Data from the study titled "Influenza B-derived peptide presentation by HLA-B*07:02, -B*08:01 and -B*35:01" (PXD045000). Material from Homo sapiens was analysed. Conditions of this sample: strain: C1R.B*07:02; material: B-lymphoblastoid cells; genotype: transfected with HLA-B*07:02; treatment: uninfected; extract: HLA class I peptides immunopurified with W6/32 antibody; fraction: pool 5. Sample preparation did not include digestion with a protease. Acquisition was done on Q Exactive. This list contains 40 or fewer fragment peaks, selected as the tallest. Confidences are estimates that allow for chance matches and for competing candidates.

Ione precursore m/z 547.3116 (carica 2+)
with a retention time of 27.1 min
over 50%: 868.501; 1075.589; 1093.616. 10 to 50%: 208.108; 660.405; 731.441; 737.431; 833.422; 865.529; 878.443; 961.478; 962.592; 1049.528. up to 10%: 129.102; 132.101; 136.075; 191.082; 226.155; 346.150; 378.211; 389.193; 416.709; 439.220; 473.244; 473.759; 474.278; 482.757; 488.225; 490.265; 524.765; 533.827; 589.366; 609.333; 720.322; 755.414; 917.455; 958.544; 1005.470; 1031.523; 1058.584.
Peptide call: QPHAATRLSL
Chance of being right: 99%
Molecular formula: C47H80N16O14; Theoretical neutral mass: 1092.6040 Da; Error: +4.3 ppm; Share of listed intensity explained: 49%; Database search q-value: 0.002; Source protein: Ras-responsive element-binding protein 1 (RREB1, Q92766); Protein positions: 570-579; Protein's organism: Homo sapiens
Matched peaks: 132.101 y1, 589.366 y5, 660.405 y6, 731.441 y7, 868.501 y8, 474.278 y9-H2O++, 208.108 b2-H2O, 346.150 b3-NH3, 488.225 b5-NH3, 473.244 b9-NH3++, 1093.616 prec